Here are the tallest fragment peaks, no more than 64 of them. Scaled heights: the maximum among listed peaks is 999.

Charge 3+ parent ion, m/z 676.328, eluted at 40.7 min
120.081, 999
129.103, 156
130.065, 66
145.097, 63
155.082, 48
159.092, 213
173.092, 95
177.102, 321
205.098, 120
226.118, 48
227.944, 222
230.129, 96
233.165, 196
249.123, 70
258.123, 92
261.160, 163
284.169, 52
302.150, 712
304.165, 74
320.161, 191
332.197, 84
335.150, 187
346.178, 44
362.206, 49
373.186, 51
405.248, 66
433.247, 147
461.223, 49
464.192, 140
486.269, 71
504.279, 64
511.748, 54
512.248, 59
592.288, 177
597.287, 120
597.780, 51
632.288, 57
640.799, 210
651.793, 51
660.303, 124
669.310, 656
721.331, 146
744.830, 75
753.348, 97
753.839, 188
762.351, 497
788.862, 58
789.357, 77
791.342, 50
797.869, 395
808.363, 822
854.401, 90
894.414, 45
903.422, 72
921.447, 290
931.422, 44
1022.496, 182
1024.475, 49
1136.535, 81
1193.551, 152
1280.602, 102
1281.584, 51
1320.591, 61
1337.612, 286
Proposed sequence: ATFLAWGSGNTISEKEC(+57.02)R, probability 0.99
PTMs: carbamidomethylation on C17
Matched intensity: 84%
Bond coverage: 15 of 17
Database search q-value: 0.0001
Protein match: PHD finger protein 24 isoform X1 (Phf24, A0AAX6SCK2)
Observed mass: 2025.962 Da
Fragment annotation:
120.081, 999 (Imm-F)
129.103, 156 (?)
130.065, 66 (?)
145.097, 63 (a2)
155.082, 48 (b2-H2O)
159.092, 213 (Imm-W)
173.092, 95 (b2)
177.102, 321 (?)
205.098, 120 (?)
226.118, 48 (?)
227.944, 222 (?)
230.129, 96 (int. AW-CO)
233.165, 196 (int. FL-CO)
249.123, 70 (int. TF)
258.123, 92 (int. AW)
261.160, 163 (int. FL)
284.169, 52 (?)
302.150, 712 (b3-H2O)
304.165, 74 (?)
320.161, 191 (b3)
332.197, 84 (int. FLA)
335.150, 187 (y2)
346.178, 44 (?)
362.206, 49 (int. TFL)
373.186, 51 (?)
405.248, 66 (a4)
433.247, 147 (b4)
461.223, 49 (y7++)
464.192, 140 (y3)
486.269, 71 (b5-H2O)
504.279, 64 (b5)
511.748, 54 (y8++)
512.248, 59 (y8++ iso1)
592.288, 177 (y4)
597.287, 120 (y10++)
597.780, 51 (?)
632.288, 57 (y11-NH3++)
640.799, 210 (y11++)
651.793, 51 (?)
660.303, 124 (y12-H2O++)
669.310, 656 (y12++)
721.331, 146 (y5)
744.830, 75 (?)
753.348, 97 (y13-H2O++)
753.839, 188 (y13-NH3++)
762.351, 497 (y13++)
788.862, 58 (y14-H2O++)
789.357, 77 (y14-NH3++)
791.342, 50 (y6-NH3)
797.869, 395 (y14++)
808.363, 822 (y6)
854.401, 90 (?)
894.414, 45 (?)
903.422, 72 (?)
921.447, 290 (y7)
931.422, 44 (?)
1022.496, 182 (y8)
1024.475, 49 (?)
1136.535, 81 (y9)
1193.551, 152 (y10)
1280.602, 102 (y11)
1281.584, 51 (?)
1320.591, 61 (y12-NH3)
1337.612, 286 (y12)

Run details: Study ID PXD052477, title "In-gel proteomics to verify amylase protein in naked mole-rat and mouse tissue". The study's record names Mus musculus and Heterocephalus glaber. Cleavage enzyme: trypsin. Note that the data were acquired on Orbitrap Exploris 480 with HCD fragmentation.